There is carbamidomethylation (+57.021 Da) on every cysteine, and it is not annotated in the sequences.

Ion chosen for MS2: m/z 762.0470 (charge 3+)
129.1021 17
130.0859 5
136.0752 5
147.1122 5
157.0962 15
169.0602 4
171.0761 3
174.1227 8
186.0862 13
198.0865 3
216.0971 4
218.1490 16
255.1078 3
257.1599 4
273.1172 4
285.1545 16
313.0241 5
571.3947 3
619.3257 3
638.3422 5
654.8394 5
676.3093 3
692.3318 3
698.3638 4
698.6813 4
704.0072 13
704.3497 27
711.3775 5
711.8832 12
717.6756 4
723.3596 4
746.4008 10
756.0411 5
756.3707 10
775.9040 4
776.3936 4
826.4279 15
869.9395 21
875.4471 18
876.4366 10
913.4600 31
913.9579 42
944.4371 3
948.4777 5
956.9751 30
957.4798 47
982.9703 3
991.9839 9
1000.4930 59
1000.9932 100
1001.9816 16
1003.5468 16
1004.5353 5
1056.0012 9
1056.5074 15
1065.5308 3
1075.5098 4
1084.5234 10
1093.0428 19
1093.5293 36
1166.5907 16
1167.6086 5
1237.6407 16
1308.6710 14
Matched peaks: 147.1122 y1 +K | 218.1490 y2 +A | 746.4008 y7 | 875.4471 y8 +E | 1003.5468 y9 +K | 1166.5907 y10 +Y | 1237.6407 y11 +A | 619.3257 y11^2+ | 1308.6710 y12 +A | 654.8394 y12^2+ | 711.3775 y13^2+ +L | 775.9040 y14^2+ +E | 826.4279 y15^2+ +T | 869.9395 y16^2+ +S | 913.4600 y17^2+ +S | 956.9751 y18^2+ +S | 1000.4930 y19^2+ +S | 1093.0428 y21^2+ +GQ | 157.0962 b2 +VG | 285.1545 b3 +Q | 130.0859 y1-NH3 | 991.9839 y19-NH3^2+ | 1056.0012 y20-NH3^2+ | 1084.5234 y21-NH3^2+ | 129.1021 a2 | 257.1599 a3 | 756.0411 prec-H2O^3+ | 756.3707 prec-NH3^3+ | 186.0862 internal-GQ | 198.0865 internal-QS-H2O | 216.0971 internal-QS | 255.1078 internal-GQS-H2O | 273.1172 internal-GQS | 136.0752 Y immonium | 913.9579 y17^2+ iso1 | 957.4798 y18^2+ iso1 | 1000.9932 y19^2+ iso1 | 1056.5074 y20-NH3^2+ iso1
Call: VGQSSSSTELAAYKEEANTIAK - 99%
Modified residues: none
Calculated monoisotopic mass: 2283.1230 Da
Explained intensity: 77%
Species: Homo sapiens
Stretches of unproven order: E16-I20

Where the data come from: Taxon: Homo sapiens. MS/MS fragmentation: HCD.